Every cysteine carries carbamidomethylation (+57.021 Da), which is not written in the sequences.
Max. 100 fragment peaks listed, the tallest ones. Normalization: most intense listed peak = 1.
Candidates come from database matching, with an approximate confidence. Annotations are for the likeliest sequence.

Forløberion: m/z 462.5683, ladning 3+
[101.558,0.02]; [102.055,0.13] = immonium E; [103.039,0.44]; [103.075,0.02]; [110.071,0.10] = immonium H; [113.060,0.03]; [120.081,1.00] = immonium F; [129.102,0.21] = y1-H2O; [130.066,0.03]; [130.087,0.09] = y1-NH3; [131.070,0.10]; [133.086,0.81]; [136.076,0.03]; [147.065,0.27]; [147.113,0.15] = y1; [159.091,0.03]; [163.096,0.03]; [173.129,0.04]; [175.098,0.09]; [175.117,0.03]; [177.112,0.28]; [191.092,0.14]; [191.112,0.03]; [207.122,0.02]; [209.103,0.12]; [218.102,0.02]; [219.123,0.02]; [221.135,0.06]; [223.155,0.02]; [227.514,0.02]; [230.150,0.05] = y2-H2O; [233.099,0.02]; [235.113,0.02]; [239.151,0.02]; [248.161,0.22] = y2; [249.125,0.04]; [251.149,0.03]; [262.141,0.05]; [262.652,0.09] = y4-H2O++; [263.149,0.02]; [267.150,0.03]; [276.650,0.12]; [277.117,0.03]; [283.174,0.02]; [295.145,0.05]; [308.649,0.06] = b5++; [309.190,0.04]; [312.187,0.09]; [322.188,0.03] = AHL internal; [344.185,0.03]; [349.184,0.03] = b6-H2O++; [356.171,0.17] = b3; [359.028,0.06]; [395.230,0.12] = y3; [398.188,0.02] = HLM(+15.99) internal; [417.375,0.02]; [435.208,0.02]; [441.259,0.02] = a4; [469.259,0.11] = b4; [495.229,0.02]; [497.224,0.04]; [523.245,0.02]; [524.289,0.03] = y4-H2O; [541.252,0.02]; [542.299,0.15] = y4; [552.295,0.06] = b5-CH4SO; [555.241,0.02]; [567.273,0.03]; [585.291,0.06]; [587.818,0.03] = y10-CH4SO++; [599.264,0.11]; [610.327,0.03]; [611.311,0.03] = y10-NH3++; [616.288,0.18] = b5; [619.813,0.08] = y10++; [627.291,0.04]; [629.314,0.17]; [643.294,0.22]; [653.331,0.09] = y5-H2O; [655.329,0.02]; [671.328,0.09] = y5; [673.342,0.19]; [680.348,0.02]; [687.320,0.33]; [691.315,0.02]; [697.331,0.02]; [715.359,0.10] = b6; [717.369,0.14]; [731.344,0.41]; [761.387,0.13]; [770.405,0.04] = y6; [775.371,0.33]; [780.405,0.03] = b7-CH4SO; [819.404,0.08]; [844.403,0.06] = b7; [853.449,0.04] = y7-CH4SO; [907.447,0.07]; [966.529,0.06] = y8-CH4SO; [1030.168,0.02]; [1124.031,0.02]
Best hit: FAHLM(+15.99)VEFFTK, very strong, 99%
Elemental formula: C67H96N14O16S
Calculated monoisotopic mass: 1384.6849 Da
Taxon: Saccharomyces cerevisiae
Precursor neutral mass: 1384.683 Da
Order taken from the database: A2-H3

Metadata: Taxon: Saccharomyces cerevisiae. The proteins had been digested by trypsin. Instrument: Orbitrap Exploris 480.